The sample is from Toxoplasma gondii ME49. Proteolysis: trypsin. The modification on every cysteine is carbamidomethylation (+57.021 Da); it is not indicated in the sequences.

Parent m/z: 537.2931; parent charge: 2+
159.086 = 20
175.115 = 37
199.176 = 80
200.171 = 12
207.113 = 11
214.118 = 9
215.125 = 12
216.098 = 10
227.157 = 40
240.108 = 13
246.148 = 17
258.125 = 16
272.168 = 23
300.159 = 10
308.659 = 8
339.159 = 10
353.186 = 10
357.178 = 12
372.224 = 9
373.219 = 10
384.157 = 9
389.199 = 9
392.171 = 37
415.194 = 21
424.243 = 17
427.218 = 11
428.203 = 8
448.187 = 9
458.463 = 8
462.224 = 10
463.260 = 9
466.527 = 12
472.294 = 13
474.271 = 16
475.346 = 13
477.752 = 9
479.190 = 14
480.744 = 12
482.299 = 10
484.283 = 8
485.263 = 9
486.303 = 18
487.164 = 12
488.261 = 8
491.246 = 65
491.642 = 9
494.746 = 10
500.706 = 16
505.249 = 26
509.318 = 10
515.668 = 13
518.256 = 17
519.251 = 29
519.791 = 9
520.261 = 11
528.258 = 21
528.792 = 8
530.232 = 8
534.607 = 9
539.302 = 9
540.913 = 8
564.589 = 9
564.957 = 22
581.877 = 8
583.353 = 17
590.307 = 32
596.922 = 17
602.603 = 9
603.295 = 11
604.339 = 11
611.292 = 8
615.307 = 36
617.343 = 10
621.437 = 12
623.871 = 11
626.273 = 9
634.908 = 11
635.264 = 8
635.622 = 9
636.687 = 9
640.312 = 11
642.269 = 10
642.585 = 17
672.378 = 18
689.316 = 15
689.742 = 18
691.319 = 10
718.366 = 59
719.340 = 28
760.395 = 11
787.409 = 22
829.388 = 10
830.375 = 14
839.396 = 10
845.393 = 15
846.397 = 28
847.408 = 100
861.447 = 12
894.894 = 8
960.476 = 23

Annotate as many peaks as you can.
y(3) +GCR at 392.17; y(4) +V at 491.25; y(5) +V at 590.31; y(6) +Q at 718.37; y(7) +E at 847.41; y(8) +L at 960.48; y(8)++ at 480.74; b(4) at 484.28; b(5) +V at 583.35; y(7)-H2O at 829.39; y(7)-NH3 at 830.38; int(EQV) at 357.18

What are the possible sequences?
LLEQVVGCR (almost certain)

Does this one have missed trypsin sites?
No.